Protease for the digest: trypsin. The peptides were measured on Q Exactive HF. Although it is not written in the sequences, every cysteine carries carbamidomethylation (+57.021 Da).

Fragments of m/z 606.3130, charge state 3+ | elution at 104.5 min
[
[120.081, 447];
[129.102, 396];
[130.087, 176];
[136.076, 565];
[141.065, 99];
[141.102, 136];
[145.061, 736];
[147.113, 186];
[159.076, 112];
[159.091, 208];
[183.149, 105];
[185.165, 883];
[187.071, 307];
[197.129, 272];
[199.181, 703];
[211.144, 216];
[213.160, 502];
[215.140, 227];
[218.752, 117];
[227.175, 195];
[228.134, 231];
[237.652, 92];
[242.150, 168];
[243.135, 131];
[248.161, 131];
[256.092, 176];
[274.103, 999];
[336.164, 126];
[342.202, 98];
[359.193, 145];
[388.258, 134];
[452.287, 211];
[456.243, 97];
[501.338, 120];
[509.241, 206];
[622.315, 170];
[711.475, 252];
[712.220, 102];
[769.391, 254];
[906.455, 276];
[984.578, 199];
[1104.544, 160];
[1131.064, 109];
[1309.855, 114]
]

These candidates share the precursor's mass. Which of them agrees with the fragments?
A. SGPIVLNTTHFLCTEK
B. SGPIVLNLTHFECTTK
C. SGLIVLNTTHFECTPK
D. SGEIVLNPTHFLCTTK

SGEIVLNPTHFLCTTK, listed as D.

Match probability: 0.99
Assigned peaks: 147.113 = y1, 248.161 = y2, 509.241 = y4, 769.391 = y6, 906.455 = y7, 1104.544 = y9, 145.061 = b2, 274.103 = b3, 129.102 = y1-H2O, 130.087 = y1-NH3, 256.092 = b3-H2O, 336.164 = int(PTH), 342.202 = int(EIV), 120.081 = imm. F